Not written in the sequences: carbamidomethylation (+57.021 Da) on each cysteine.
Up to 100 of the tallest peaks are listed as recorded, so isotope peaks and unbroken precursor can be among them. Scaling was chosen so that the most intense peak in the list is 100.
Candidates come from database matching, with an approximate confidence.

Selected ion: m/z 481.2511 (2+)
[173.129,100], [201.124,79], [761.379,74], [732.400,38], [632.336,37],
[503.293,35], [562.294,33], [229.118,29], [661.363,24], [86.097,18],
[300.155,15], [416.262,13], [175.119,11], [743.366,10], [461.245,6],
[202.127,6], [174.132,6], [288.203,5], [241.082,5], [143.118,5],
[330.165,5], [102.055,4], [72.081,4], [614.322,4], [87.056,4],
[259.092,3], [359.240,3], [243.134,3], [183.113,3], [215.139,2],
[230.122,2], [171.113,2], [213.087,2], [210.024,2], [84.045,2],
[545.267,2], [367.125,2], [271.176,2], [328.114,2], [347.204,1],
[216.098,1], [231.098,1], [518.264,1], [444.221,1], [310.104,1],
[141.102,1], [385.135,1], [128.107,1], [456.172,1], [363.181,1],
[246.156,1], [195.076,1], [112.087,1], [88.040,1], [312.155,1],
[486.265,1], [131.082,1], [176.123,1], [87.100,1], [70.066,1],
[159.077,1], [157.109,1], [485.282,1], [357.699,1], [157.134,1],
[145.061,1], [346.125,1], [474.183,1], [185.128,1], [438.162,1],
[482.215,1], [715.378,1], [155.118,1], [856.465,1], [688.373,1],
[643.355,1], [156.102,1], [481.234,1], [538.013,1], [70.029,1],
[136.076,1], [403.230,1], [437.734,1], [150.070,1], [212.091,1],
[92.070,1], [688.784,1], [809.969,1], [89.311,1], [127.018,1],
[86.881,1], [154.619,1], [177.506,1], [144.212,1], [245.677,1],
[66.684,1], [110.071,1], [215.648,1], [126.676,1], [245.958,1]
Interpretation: SLEESGALR (confidence 0.99)
PTMs: none
Calculated monoisotopic mass: 960.4876 Da
Mass error: +0.0 ppm
Explained intensity: 69%
Bond coverage: 8 of 8
Protein match: A-type ATP synthase subunit B (atpB, A0A060HSU8)
Position in protein: 202-210
Neutral mass: 960.488 Da
Ion assignments: 84.045 is imm E-H2O; 86.097 is imm L/I; 87.100 is imm L/I isotope; 102.055 is imm E; 112.087 is imm R-NH3; 145.061 is int SG; 157.109 is y1-H2O+; 157.134 is int AL-CO; 173.129 is a2+; 174.132 is a2+ isotope; 175.119 is y1+; 176.123 is y1+ isotope; 183.113 is b2-H2O+; 185.128 is int AL; 201.124 is b2+; 202.127 is b2+ isotope; 215.139 is int LE-CO; 216.098 is int SGA; 231.098 is int EE-CO; 241.082 is int EE-H2O; 243.134 is int LE; 259.092 is int EE; 271.176 is y2-NH3+; 288.203 is y2+; 312.155 is b3-H2O+; 328.114 is int EES-H2O; 330.165 is b3+; 346.125 is int EES; 359.240 is y3+; 416.262 is y4+; 437.734 is y8++; 485.282 is y5-H2O+; 486.265 is y5-NH3+; 503.293 is y5+; 614.322 is y6-H2O+; 632.336 is y6+; 743.366 is y7-H2O+; 761.379 is y7+

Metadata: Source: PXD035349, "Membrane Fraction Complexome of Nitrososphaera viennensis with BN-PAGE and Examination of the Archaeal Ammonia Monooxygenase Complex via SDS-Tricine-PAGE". The sample material stems from Nitrososphaera viennensis EN76. Enzyme used for proteolysis: trypsin. The mass spectrometer used for acquisition was Q Exactive HF. Processing: isotope clusters collapsed and converted to charge 1; other peaks left as measured.